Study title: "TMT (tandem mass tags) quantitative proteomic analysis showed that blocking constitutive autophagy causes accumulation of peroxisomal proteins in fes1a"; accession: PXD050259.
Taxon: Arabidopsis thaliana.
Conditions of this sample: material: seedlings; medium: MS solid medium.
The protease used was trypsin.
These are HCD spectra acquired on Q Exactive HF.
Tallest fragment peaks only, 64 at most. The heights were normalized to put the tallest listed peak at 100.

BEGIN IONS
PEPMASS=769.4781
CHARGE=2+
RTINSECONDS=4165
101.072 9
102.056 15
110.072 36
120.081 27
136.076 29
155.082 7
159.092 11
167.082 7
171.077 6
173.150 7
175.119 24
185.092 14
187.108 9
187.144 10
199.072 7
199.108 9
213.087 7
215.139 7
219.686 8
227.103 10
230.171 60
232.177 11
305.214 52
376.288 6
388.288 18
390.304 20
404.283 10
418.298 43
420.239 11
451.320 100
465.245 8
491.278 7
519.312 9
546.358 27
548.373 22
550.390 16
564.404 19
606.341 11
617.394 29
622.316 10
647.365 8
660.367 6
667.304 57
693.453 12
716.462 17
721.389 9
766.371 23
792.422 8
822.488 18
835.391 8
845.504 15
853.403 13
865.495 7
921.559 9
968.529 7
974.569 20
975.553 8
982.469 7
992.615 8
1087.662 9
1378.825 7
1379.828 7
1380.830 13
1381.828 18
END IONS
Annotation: imm Q at 101.072, imm E at 102.056, intact tag at 305.214, a1 at 390.304, b1 at 418.298, y1 at 451.320, b2 at 546.358, y2 at 564.404, b3 at 617.394, y3 at 693.453, b4 at 716.462, y4 at 822.488, b5 at 845.504, y5 at 921.559
Peptide: (+304.21)-LQAVEELK(+304.21)
Estimated confidence: 99%
Modifications: a TMTpro tag on the N-terminus and a TMTpro tag on K8
Molecular formula: C57[13C]14H122N12[15N]4O20
Cleavages seen: 7 of 7
Precursor neutral mass: 1536.942 Da
Order taken from the database: none